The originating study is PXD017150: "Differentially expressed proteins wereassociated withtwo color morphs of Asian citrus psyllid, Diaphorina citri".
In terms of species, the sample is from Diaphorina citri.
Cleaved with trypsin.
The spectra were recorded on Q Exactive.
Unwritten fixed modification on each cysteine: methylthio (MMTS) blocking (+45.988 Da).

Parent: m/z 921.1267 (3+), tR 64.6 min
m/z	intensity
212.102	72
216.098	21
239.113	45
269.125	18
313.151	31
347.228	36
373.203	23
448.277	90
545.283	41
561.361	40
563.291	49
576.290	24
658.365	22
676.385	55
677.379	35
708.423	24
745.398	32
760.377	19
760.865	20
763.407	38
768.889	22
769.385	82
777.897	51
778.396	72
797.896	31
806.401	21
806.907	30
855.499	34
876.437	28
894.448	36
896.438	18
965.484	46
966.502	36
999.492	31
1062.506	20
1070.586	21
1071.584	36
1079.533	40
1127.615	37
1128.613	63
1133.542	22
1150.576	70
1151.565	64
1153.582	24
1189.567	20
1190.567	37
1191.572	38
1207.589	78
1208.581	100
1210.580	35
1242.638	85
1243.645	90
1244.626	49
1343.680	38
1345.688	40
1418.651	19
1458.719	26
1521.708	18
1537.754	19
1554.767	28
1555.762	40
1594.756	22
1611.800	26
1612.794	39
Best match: HTGPGILSMANAGPNTN[Deamidated]GSQFFITTVK
Confidence in the match: 99%
Molecular formula: C121H189N33O39S
Precursor mass error: +1.5 ppm
Matched intensity: 75%
Interpreted peaks:
212.102	72	int PN
216.098	21	int NT
239.113	45	b2
269.125	18	int GPN
313.151	31	int PNT
347.228	36	y3
373.203	23	b8-18^2
448.277	90	y4
545.283	41	b6-18
561.361	40	y5
563.291	49	b6
576.290	24	?
658.365	22	b7-18
676.385	55	b7
677.379	35	?
708.423	24	y6
745.398	32	b8-18
760.377	19	b16^2
760.865	20	?
763.407	38	b8
768.889	22	y14-18^2
769.385	82	y14-17^2
777.897	51	y14^2
778.396	72	y14^2 M+1
797.896	31	y15-17^2
806.401	21	y15^2
806.907	30	y15^2 M+1
855.499	34	y7
876.437	28	b9-18
894.448	36	b9
896.438	18	?
965.484	46	b10
966.502	36	?
999.492	31	?
1062.506	20	b11-17
1070.586	21	y9
1071.584	36	?
1079.533	40	b11
1127.615	37	y10
1128.613	63	?
1133.542	22	b12-17
1150.576	70	b12
1151.565	64	?
1153.582	24	?
1189.567	20	b13-18
1190.567	37	b13-17
1191.572	38	b13-17 M+1
1207.589	78	b13
1208.581	100	?
1210.580	35	?
1242.638	85	y11
1243.645	90	y11 M+1
1244.626	49	?
1343.680	38	y12
1345.688	40	?
1418.651	19	?
1458.719	26	?
1521.708	18	?
1537.754	19	y14-17
1554.767	28	y14
1555.762	40	y14 M+1
1594.756	22	y15-17
1611.800	26	y15
1612.794	39	y15 M+1